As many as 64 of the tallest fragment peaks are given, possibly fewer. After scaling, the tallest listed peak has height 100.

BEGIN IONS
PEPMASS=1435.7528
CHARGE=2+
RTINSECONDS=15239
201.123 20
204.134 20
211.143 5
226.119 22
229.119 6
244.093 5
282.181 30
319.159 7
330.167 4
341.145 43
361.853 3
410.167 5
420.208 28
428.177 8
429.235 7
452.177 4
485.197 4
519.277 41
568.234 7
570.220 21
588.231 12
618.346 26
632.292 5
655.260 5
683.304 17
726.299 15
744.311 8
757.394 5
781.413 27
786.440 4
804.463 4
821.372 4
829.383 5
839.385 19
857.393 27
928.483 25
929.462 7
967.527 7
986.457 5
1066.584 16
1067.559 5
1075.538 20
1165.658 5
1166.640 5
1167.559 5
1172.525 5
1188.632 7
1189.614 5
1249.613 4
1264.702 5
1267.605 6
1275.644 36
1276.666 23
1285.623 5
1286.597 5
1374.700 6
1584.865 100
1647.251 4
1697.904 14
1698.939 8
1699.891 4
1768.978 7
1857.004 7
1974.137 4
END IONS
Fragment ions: [(201.123, "b2"), (204.134, "y2"), (211.143, "int(LP)"), (226.119, "int(PQ)"), (229.119, "int(VE)"), (244.093, "int(QD)"), (282.181, "b3-18"), (319.159, "y3"), (330.167, "int(TVE)"), (341.145, "int(PQD)"), (420.208, "y4"), (428.177, "int(PQDS)"), (429.235, "b4"), (485.197, "int(PQDSG)"), (519.277, "y5"), (618.346, "y6"), (781.413, "y7"), (839.385, "b8-17"), (928.483, "y8"), (1075.538, "y9"), (1172.525, "b12"), (1188.632, "y10"), (1267.605, "b13-18"), (1275.644, "y11"), (1276.666, "y24-18^2"), (1285.623, "b13"), (1584.865, "y14"), (1768.978, "y16")]
Matches:
- VTVEPQDSGTSALPLVSLFFYVVTDGK via the M+1 peak [strong]
Share of listed intensity explained: 67%; Cleavages seen: 15 of 26; Source protein: Mannosyl-oligosaccharide glucosidase (MOGS, Q13724); Position in protein: 188-214; Precursor neutral mass: 2869.491 Da (M+1 peak); Order not shown by the fragments: V1-T2, V3-E4, P5-S11, P14-V16, G26-K27

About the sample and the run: Sample from Homo sapiens. Sample details: material: cell line; strain: OVSAHO. Proteolysis: trypsin. The technique used to fragment the peptides was HCD.